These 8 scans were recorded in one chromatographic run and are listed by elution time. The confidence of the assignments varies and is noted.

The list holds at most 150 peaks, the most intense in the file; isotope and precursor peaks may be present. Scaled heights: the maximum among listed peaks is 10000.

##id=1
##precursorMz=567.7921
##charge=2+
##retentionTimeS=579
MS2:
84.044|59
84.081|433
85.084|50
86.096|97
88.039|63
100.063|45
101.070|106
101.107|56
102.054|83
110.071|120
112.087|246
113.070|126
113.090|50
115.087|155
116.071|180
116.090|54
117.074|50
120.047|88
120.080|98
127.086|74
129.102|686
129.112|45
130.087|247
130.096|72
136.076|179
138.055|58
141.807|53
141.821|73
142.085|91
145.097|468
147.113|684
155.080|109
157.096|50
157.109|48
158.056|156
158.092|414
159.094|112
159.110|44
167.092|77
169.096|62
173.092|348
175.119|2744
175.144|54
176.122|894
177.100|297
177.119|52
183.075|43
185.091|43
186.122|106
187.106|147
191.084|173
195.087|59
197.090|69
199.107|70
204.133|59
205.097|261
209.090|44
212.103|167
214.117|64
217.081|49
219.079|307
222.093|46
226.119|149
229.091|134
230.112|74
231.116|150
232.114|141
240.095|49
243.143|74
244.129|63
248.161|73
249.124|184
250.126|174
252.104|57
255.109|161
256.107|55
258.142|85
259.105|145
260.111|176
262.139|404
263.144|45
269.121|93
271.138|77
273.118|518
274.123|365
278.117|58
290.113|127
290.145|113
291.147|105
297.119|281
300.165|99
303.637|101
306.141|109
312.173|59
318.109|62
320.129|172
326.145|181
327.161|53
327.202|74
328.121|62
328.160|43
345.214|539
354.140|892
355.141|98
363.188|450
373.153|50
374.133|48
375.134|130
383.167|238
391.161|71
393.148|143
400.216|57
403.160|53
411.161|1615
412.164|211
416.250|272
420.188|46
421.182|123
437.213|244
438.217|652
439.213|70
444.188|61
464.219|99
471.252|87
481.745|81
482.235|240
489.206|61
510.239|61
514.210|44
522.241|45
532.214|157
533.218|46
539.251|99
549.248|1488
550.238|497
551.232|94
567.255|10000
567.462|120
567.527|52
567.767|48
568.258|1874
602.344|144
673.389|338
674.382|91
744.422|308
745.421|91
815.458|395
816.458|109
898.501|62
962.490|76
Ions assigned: y1 +K (147.113); y2 +T (248.161); y3 +P (345.214); y4 +A (416.250); y5 +K[Carboxymethyl] (602.344); y6 +A (673.389); y7 +A (744.422); y8 +A (815.458); y9 +M[Oxidation] (962.490); y9++ (481.745); b2 +TA (173.092); b3 +M[Oxidation] (320.129); b4 +A (391.161); y1-H2O (129.102); y1-NH3 (130.087); y3-H2O (327.202); y9-CH4SO (898.501); b2-H2O (155.080); b4-H2O (373.153); b5-H2O (444.188); a2 (145.097); immonium K-NH3 (84.081); immonium K (101.107); immonium K-NH3 13C (85.084); y7 13C (745.421); y8 13C (816.458)
Matches:
- TAM[Oxidation]AAAK[Carboxymethyl]APTK (confidence 0.75)

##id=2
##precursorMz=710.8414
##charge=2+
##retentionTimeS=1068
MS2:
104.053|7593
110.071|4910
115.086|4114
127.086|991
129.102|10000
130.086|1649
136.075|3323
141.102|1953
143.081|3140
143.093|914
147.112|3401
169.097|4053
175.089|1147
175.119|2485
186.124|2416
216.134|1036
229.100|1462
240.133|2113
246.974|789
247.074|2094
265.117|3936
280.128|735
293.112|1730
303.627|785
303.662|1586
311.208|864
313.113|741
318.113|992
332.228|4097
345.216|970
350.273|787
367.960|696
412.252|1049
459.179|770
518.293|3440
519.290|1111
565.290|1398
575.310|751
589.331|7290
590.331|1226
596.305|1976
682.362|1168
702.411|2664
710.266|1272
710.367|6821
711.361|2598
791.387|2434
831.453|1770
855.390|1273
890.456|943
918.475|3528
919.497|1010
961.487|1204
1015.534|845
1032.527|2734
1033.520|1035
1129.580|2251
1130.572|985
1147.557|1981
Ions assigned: y1 +K (147.112); y2 +K[Carbamidomethyl] (332.228); y4 +GE (518.293); y5 +A (589.331); y6 +I (702.411); y7 +E (831.453); y9 +NS (1032.527); y10 +D (1147.557); b2 +AA (143.081); y1-H2O (129.102); y1-NH3 (130.086); a2 (115.086); int. AMD (318.113); immonium M (104.053); y5 13C (590.331)
Matches:
- AAMDNSEIAGEK[Carbamidomethyl]K (confidence 0.75)

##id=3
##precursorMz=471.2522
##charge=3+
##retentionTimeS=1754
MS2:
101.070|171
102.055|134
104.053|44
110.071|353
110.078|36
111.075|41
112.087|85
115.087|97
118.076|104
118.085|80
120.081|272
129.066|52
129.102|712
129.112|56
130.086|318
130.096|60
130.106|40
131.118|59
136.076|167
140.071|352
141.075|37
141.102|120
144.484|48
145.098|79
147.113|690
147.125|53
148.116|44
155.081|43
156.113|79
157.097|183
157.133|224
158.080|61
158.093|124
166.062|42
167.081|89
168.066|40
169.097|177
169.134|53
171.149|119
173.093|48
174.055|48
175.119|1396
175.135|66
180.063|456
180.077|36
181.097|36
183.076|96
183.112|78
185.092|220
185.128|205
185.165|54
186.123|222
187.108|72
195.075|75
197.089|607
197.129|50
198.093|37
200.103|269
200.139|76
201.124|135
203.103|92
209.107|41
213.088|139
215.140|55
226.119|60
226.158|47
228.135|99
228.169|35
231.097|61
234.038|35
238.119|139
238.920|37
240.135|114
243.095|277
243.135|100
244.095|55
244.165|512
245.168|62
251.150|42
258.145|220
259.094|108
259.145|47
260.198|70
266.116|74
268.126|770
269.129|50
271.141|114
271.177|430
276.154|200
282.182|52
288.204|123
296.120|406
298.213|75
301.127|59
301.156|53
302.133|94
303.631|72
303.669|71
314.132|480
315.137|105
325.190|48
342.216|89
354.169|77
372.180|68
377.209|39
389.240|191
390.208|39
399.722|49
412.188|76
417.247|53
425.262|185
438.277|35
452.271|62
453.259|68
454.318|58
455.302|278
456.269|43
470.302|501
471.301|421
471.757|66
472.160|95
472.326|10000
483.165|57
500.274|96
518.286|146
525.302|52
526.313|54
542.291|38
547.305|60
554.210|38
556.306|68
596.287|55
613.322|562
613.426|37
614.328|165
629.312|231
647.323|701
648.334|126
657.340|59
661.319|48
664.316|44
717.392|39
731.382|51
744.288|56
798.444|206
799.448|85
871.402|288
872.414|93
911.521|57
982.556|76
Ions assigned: y1 +R (175.119); y2 +I (288.204); y3 +H (425.262); y4 +M (556.306); y5 +G (613.322); y6 +K[Carbamidomethyl] (798.444); y6++ (399.722); y7 +I (911.521); y7++ (456.269); y8 +A (982.556); b2 +ET (231.097); b3 +A (302.133); y1-NH3 (158.093); y2-NH3 (271.177); y5-NH3 (596.287); y9-NH3++ (547.305); b2-H2O (213.088); b4-H2O (412.188); a1 (102.055); a2 (203.103); int. AQA (271.141); immonium Q (101.070); immonium M (104.053); immonium H (110.071); immonium R-NH3 (112.087); immonium R (129.112); immonium H 13C (111.075); y5 13C (614.328); y6 13C (799.448)
Matches:
- ETAQAIK[Carbamidomethyl]GMHIR (confidence 0.75)

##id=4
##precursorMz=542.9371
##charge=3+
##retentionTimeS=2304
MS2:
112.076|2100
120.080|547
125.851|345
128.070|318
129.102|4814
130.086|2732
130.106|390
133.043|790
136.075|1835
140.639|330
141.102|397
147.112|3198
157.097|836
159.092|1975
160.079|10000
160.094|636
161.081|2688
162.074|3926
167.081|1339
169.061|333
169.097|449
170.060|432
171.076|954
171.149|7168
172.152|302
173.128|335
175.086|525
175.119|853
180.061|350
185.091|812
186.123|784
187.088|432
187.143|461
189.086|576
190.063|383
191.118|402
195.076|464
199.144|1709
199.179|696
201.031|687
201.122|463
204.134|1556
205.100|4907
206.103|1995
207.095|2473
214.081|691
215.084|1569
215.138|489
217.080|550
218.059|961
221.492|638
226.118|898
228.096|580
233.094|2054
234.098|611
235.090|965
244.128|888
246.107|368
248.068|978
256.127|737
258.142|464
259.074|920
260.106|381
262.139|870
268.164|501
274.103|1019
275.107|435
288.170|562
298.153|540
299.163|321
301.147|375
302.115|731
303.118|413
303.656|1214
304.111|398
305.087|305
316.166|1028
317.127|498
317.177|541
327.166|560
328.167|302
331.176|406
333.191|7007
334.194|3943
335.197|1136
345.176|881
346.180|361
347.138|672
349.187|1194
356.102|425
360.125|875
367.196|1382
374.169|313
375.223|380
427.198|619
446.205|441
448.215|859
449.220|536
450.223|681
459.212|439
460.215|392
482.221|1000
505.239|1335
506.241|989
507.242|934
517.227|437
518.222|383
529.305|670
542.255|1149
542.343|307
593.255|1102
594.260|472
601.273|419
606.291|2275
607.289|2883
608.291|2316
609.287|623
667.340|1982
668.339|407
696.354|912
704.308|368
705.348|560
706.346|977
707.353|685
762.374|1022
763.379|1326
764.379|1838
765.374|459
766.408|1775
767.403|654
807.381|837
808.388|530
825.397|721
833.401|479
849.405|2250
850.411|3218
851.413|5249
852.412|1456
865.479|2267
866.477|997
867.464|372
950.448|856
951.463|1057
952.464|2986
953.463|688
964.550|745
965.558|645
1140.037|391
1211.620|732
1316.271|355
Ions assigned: y1 +K (147.112); y2 +G (204.134); y3 +Y (367.196); y4 +D (482.221); y5 +K[Carbamidomethyl] (667.340); y6 +V (766.408); y7 +V (865.479); y8 +V (964.550); y10 +SC[Carbamidomethyl] (1211.620); y13++ +VGC[Carbamidomethyl] (764.379); b2 +VV (199.144); y1-H2O (129.102); y1-NH3 (130.086); y2-H2O (186.123); y3-H2O (349.187); a2 (171.149); int. VGC[Carbamidomethyl] (317.127); int. SC[Carbamidomethyl]V (347.138); int. SC[Carbamidomethyl]VV (446.205); immonium C(cam) (133.043); immonium Y (136.075); y1-H2O 13C (130.106); a2 13C (172.152); y5 13C (668.339); y7 13C (866.477); y8 13C (965.558)
Matches:
- VVGC[Carbamidomethyl]SC[Carbamidomethyl]VVVK[Carbamidomethyl]DYGK (confidence 0.75)

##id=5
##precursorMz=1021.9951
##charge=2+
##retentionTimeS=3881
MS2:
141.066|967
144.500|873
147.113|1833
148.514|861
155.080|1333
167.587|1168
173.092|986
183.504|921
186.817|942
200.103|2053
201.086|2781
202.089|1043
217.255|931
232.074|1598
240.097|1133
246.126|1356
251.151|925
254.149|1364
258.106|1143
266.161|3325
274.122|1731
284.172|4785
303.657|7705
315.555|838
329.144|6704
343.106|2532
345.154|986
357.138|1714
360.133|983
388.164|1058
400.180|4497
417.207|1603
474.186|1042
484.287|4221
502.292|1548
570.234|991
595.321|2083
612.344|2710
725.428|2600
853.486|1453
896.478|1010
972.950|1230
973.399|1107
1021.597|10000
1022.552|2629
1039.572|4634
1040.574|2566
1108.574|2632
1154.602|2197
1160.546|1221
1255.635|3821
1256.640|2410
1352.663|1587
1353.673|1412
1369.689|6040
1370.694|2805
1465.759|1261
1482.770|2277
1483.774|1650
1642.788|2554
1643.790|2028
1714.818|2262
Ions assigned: y1 +K (147.113); y2 +H (284.172); y4 +SL (484.287); y5 +Q (612.344); y6 +I (725.428); y7 +Q (853.486); y8 +W (1039.572); y9 +D (1154.602); y10 +T (1255.635); y11 +N (1369.689); y12 +L (1482.770); y13 +C[Carbamidomethyl] (1642.788); b2 +AE (201.086); b3 +Q (329.144); b4 +A (400.180); y2-H2O (266.161); y5-NH3 (595.321); y11-NH3 (1352.663); y12-NH3 (1465.759); a2 (173.092); int. QA (200.103); int. AC[Carbamidomethyl] (232.074); int. EQ-H2O (240.097); int. C[Carbamidomethyl]L-CO (246.126); int. LH (251.151); int. EQ (258.106); int. C[Carbamidomethyl]L (274.122); int. QAC[Carbamidomethyl] (360.133); int. C[Carbamidomethyl]LN (388.164); y8 13C (1040.574); y10 13C (1256.640); y11-NH3 13C (1353.673); y11 13C (1370.694); y12 13C (1483.774); y13 13C (1643.790)
Matches:
- AEQAC[Carbamidomethyl]LNTDWQIQSLHK isolated at M+1 (confidence 0.99)
Residues the ladder does not order: A1-E2, S14-L15

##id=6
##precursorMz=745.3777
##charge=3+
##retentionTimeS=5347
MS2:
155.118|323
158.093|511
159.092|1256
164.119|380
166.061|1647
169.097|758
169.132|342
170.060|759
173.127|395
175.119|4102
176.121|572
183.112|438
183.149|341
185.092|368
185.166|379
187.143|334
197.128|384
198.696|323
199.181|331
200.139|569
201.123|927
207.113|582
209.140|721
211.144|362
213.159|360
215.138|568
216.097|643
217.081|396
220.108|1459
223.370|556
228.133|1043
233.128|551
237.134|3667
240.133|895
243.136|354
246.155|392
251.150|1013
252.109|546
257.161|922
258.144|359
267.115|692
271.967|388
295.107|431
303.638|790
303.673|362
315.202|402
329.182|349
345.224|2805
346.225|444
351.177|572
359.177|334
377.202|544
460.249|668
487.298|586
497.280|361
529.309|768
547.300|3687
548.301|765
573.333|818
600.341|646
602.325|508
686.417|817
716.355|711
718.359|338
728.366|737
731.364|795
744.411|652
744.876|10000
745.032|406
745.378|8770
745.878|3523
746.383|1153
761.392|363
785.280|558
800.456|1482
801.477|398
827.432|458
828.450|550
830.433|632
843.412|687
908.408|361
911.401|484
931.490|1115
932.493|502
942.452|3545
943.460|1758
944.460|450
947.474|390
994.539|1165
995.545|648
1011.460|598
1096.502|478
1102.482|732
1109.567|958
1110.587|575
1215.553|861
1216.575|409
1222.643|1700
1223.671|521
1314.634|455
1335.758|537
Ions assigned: y1 +R (175.119); y3 +GL (345.224); y4 +D (460.249); y5 +L (573.333); y6 +I (686.417); y7 +N (800.456); y9 +GH (994.539); y10 +D (1109.567); y11 +L (1222.643); b2 +VH (237.134); b3 +N (351.177); b7 (785.280); b9 +LI (1011.460); y1-NH3 (158.093); a2 (209.140); prec+++ (745.032); y1 13C (176.121); y3 13C (346.225); y9 13C (995.545)
Matches:
- VHNGM[Oxidation]DDLILDGHNILDGLR isolated at M+1 (confidence 0.90)
Residues the ladder does not order: V1-H2, G4-D7, G12-H13, G18-L19

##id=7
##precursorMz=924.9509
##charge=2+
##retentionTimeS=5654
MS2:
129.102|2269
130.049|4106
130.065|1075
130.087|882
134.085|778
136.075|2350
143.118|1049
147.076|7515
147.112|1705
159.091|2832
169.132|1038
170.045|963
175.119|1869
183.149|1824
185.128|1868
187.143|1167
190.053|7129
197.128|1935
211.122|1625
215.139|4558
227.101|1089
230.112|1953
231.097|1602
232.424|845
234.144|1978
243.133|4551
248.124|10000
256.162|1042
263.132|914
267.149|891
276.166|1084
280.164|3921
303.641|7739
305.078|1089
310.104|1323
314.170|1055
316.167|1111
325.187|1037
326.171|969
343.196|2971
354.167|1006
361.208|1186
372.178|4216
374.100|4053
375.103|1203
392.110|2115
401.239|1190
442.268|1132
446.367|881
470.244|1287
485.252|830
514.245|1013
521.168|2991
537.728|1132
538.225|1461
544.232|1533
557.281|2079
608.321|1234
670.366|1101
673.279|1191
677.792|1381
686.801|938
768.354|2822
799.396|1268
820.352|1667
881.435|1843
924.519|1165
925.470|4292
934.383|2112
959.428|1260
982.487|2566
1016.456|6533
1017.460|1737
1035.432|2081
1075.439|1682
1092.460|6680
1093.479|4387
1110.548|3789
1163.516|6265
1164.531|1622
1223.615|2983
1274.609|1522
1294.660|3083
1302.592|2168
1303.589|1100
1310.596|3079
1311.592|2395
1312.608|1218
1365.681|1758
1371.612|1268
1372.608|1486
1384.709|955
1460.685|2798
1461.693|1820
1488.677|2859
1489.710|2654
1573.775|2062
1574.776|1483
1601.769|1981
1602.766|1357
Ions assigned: y1 +Q (147.076); y2 +T (248.124); y3 +L (361.208); b4 (544.232); b5 +E (673.279); b6 +F (820.352); b7 +N (934.383); b8 +T (1035.432); b9 +G (1092.460); b11 +PL (1302.592); b13 +SV (1488.677); b14 +L (1601.769); y1-NH3 (130.049); y2-H2O (230.112); y2-NH3 (231.097); y3-H2O (343.196); y4-H2O (442.268); b9-NH3 (1075.439); b9-H2O++ (537.728); b9-NH3++ (538.225); b12-H2O (1371.612); b12-NH3 (1372.608); b12-NH3++ (686.801); a14 (1573.775); int. SVLT (401.239); b11 13C (1303.589); a14 13C (1574.776); b14 13C (1602.766)
Matches:
- REEEEFNTGPLSVLTQ (confidence 0.99)
Residues the ladder does not order: R1-E4, P10-L11, S12-V13

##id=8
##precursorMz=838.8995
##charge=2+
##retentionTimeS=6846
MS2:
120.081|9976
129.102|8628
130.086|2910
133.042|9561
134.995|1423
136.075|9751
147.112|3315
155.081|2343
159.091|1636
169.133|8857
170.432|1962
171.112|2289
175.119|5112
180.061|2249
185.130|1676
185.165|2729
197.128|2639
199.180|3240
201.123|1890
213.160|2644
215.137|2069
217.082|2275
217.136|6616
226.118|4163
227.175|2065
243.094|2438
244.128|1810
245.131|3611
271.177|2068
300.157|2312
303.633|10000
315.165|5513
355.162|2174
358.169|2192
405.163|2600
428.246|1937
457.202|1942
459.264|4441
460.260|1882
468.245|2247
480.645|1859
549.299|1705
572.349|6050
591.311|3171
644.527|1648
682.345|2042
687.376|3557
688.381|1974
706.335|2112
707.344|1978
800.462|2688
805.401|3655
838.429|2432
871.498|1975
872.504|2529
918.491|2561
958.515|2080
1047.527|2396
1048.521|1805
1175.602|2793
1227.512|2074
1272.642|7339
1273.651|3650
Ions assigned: y1 +K (147.112); y2 +D[Dehydrated] (244.128); y3 +A (315.165); y4 +I (428.246); y5 +Y (591.311); y6 +D (706.335); y7 +V (805.401); y8 +I (918.491); y9 +E (1047.527); y10 +Q (1175.602); y11 +P (1272.642); b2 +LM (245.131); b3 +C[Carbamidomethyl] (405.163); y1-H2O (129.102); y1-NH3 (130.086); y2-H2O (226.118); a2 (217.136); int. PQE (355.162); int. PQEI (468.245); immonium C(cam) (133.042); immonium Y (136.075); y11 13C (1273.651)
Matches:
- LMC[Carbamidomethyl]PQEIVDYIAD[Dehydrated]K (confidence 0.90)
Residues the ladder does not order: L1-M2

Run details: The study covers Caenorhabditis elegans and Homo sapiens. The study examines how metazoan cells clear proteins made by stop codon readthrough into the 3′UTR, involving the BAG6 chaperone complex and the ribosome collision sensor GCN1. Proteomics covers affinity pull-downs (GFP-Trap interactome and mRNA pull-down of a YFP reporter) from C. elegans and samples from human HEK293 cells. Protein cleavage by trypsin. Spectra were recorded on Q Exactive HF using HCD fragmentation.